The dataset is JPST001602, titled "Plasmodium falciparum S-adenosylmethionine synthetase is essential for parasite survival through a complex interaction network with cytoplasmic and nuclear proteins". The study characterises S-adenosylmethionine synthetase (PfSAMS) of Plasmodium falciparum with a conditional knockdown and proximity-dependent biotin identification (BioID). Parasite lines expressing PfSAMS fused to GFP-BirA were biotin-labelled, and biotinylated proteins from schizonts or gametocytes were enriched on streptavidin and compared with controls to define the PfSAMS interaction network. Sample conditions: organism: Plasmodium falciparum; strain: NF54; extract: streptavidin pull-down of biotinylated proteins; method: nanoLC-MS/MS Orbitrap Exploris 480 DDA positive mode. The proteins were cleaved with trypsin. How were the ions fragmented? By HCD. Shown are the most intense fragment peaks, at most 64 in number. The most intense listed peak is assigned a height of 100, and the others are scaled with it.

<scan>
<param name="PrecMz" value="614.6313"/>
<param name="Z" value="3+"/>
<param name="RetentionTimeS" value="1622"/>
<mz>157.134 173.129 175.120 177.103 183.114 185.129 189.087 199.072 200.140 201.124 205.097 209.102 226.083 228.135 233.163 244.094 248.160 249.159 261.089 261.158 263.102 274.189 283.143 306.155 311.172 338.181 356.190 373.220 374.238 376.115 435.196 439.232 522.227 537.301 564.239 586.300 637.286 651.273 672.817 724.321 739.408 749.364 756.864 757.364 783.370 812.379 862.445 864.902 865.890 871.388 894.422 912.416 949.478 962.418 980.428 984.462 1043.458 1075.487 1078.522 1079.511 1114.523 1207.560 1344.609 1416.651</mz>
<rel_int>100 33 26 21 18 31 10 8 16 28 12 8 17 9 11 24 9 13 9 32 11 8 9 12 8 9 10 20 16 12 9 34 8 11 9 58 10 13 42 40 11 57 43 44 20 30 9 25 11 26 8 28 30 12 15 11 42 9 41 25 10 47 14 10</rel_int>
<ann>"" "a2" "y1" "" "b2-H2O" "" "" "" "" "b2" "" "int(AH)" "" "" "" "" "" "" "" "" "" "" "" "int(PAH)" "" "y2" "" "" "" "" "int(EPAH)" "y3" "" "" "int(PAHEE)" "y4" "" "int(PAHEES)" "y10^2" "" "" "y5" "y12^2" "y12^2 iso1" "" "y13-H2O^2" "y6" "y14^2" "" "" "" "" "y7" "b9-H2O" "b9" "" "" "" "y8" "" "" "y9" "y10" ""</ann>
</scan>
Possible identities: {"LSEPAHEESIYFTYR": "99%"}
Chemical formula: C84H120N20O27 | Monoisotopic mass: 1840.8632 Da | Intensity explained: 49% | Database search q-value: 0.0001 | Observed mass: 1840.872 Da | Stretches of unproven order: P4-A5